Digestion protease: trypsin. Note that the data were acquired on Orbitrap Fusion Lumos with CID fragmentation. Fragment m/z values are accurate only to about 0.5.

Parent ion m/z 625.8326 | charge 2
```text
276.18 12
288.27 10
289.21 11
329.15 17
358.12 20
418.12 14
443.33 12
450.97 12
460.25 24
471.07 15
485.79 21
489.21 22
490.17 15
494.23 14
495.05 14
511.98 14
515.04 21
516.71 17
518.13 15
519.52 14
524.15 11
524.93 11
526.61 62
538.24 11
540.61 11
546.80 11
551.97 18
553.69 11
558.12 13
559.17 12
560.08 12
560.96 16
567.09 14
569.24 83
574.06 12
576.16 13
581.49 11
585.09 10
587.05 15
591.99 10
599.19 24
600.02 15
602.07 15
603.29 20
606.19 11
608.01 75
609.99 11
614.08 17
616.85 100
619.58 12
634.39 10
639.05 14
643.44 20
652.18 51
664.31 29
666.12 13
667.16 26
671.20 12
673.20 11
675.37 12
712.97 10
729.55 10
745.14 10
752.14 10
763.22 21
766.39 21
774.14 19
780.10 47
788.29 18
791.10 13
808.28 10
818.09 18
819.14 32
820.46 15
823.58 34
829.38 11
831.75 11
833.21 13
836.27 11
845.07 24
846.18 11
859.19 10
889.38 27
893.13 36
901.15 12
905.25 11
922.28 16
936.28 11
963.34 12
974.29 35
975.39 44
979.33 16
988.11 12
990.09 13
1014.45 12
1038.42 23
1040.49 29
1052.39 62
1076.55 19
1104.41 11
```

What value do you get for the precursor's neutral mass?
The expression (m/z − 1.00728) × 2 evaluates to 1249.651 Da.

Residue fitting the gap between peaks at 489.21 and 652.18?
Peak-to-peak difference 162.97; matches tyrosine (Y), residue mass 163.06.

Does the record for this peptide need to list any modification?
No reportable modification.

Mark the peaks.
parent-H2O 2+ = 616.85; y9 2+ = 569.24; y5 = 652.18; y6 = 780.10; y7 = 893.13; y8 = 1040.49; b5 = 599.19; y4 = 489.21; b3 = 358.12; b9 = 1076.55; b4 or y4-H2O = 471.07; y3 = 418.12; b7 = 833.21; y2 = 289.21

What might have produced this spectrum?
#1 LPFLQYAENR - 0.99

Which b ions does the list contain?
b3, b5, b7 and b9.

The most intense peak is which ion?
The ion parent-H2O 2+ accounts for m/z 616.85: the whole peptide after loss of water.